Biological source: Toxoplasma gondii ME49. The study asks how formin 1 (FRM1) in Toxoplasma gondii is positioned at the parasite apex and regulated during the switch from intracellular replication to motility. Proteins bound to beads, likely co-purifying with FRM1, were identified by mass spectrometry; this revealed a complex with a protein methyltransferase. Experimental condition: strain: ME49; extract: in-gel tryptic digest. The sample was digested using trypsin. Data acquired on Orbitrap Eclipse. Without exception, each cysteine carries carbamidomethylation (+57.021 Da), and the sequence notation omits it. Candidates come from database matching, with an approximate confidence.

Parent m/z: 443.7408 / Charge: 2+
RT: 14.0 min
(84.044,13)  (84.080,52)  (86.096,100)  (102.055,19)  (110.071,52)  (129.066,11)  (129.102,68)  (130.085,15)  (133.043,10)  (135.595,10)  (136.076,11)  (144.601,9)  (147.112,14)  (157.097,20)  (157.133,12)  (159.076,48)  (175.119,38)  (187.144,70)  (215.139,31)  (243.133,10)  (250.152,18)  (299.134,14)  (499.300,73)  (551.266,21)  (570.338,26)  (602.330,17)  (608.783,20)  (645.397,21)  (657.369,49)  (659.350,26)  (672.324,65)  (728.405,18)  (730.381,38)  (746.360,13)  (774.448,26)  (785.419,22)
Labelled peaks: immonium L/I at 86.096; b2 at 159.076; y1 at 175.119; y4^2 at 250.152; b4-H2O at 299.134; y4 at 499.300; y5 at 570.338; y6 at 657.369; y7 at 728.405; y8 at 785.419
ID: TGASAPLNR
Confidence in the match: very strong
PTMs: none
Precursor mass error: +0.2 ppm
Share of listed intensity explained: 37%
Bonds covered: 6 of 8
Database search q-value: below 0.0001
Neutral mass: 885.467 Da
Order taken from the database: P6-N8